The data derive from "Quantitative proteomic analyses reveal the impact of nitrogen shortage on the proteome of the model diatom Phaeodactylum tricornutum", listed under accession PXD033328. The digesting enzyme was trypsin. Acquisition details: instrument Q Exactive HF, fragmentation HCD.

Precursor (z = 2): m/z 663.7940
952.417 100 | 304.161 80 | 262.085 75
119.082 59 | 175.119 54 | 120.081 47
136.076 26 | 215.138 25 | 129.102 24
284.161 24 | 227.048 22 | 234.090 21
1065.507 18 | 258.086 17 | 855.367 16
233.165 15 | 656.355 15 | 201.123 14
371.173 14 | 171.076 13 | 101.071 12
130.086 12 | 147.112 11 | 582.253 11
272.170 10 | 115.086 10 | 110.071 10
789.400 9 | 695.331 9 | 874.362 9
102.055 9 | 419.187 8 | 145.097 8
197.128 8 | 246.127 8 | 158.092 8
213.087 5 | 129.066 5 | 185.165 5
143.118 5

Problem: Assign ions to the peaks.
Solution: 175.12 y1 +R; 304.16 y2 +E; 419.19 y3 +D; 582.25 y4 +Y; 695.33 y5 +I; 855.37 y6 +C[Carbamidomethyl]; 952.42 y7 +P; 1065.51 y8 +L; 262.09 b2 +TC[Carbamidomethyl]; 158.09 y1-NH3; 234.09 a2; 371.17 int C[Carbamidomethyl]LP; 102.06 Imm-E; 136.08 Imm-Y

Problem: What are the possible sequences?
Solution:
- TC[Carbamidomethyl]LPC[Carbamidomethyl]IYDER - almost certain